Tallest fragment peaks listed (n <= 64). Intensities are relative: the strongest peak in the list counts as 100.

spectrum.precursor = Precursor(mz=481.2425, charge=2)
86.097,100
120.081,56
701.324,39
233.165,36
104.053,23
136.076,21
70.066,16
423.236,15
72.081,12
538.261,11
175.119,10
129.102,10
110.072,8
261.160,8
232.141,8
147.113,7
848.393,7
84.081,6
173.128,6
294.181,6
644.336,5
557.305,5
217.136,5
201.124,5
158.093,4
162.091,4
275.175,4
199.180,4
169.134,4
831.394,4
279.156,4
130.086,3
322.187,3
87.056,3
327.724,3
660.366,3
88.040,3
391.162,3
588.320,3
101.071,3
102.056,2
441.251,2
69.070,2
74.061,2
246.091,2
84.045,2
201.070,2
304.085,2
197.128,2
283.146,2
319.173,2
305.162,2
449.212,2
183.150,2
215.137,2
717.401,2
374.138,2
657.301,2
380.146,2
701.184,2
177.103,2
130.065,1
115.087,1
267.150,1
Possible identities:
- LFYDTFR (high)
Mods: none
Formula: C47H64N10O12
Precursor mass error: -0.1 ppm
Matched intensity: 61%
Cleavages seen: 6 of 6
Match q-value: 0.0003
Residues whose order the peaks leave open: none
Peak assignments: 175.119 = y1; 322.187 = y2; 423.236 = y3; 538.261 = y4; 701.324 = y5; 848.393 = y6; 261.160 = b2; 158.093 = y1-17; 305.162 = y2-17; 233.165 = a2; 380.146 = internal YDT; 74.061 = imm. T; 86.097 = imm. L/I; 88.040 = imm. D; 120.081 = imm. F; 136.076 = imm. Y

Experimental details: Organism: Maribacter sp. MAR_2009_72. The proteins had been digested by trypsin. Setup: Q Exactive HF, HCD.